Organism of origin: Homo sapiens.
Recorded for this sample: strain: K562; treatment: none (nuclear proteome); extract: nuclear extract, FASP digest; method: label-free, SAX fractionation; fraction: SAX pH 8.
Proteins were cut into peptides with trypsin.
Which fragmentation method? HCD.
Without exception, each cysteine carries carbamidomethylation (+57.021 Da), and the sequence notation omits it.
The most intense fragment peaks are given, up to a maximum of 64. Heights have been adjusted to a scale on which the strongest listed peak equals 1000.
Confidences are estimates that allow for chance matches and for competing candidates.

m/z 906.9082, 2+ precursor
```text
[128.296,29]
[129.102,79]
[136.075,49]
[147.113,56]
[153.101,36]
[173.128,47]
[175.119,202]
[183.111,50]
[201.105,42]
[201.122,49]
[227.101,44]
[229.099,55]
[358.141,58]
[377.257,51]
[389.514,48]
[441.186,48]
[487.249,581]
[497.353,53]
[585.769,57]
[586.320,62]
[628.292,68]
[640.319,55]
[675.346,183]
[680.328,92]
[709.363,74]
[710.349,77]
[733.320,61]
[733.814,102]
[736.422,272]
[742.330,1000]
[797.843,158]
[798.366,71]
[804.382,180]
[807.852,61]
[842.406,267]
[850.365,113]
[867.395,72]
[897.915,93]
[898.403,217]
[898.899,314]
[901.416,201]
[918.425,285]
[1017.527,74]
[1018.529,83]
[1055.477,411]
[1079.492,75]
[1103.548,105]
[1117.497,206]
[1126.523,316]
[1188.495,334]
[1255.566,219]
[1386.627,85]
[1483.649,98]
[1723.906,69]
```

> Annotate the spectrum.
y1 +R at 175.119; y6 at 675.346; y7 +E at 804.382; y8 +N at 918.425; y9 +H at 1055.477; y10 +A at 1126.523; y11 +E at 1255.566; y11(2+) at 628.292; y12 +M at 1386.627; y13 +P at 1483.649; y13(2+) at 742.330; y15(2+) +SE at 850.365; b2 +IS at 201.122; y8-NH3 at 901.416; y13-H2O(2+) at 733.320; y13-NH3(2+) at 733.814; y14-H2O(2+) at 797.843; b2-H2O at 183.111; a2 at 173.128; precursor-H2O(2+) at 897.915; precursor-NH3(2+) at 898.403; int. PM-CO at 201.105; int. EP at 227.101; int. PM at 229.099; int. EPM at 358.141; precursor-NH3(2+) isotope at 898.899

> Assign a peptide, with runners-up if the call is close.
- ISEPMEAHNEGSNLER 99%

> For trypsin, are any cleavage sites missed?
None.

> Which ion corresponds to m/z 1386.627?
What appears at m/z 1386.627 is y12, namely the last 12 residues (MEAHNEGSNLER), charge 1+.

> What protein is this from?
Zinc finger and SCAN domain-containing protein 26 (ZSCAN26, Q16670), residues 205 to 220.

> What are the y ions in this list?
y1, y6, y7, y8, y9, y10, y11, y12, y13 and y15.